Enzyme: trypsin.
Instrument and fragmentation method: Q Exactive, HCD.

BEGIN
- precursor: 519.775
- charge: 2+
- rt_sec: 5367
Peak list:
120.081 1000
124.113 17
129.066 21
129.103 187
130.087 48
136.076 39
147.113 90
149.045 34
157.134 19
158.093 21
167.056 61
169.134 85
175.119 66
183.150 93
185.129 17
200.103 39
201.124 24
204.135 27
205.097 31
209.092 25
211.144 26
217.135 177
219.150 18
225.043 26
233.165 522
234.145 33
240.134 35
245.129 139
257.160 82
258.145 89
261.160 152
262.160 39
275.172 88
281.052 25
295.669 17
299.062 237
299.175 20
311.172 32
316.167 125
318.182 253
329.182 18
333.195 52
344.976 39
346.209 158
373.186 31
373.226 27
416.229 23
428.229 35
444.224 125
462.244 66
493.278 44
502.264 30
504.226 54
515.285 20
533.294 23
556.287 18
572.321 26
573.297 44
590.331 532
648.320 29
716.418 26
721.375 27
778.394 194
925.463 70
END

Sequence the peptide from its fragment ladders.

The neutral mass is 1037.535 Da for the 2+ precursor at m/z 519.775.

y-ion series, C-terminus onward, starting at 19.018 (water plus a proton):
y1 147.113: +128.095 = K
y2 275.172: +128.059 = Q
y3 346.209: +71.037 = A
y4 493.278: +147.069 = F
y5 590.331: +97.053 = P
y6 721.375: +131.044 = M
y7 778.394: +57.019 = G
y8 925.463: +147.069 = F
Subtracting the last y ion from MH+: 113.08 = L/I

b ions: N-terminus first, starting mass one proton (1.007):
b2 261.160: +260.153 = a gap that could be F + L/I
b3 318.182: +57.022 = G

Matched peptide: LFGMPFAQK. Calculated mass: 1037.537 Da. The ladders do not distinguish L from I.

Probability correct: 99%
Identified fragments: 120.081 (imm(F)), 590.331 (y5), 233.165 (a2), 318.182 (b3), 778.394 (y7), 129.103 (y1-H2O), 217.135 (internal PF-CO), 346.209 (y3), 261.160 (b2), 245.129 (internal PF), 316.167 (internal PFA), 444.224 (internal PFAQ), 147.113 (y1), 258.145 (y2-NH3), 275.172 (y2), 257.160 (y2-H2O), 925.463 (y8), 130.087 (y1-NH3), 493.278 (y4), 200.103 (internal AQ), 205.097 (internal FG), 721.375 (y6), 329.182 (y3-NH3), 295.669 (y5++)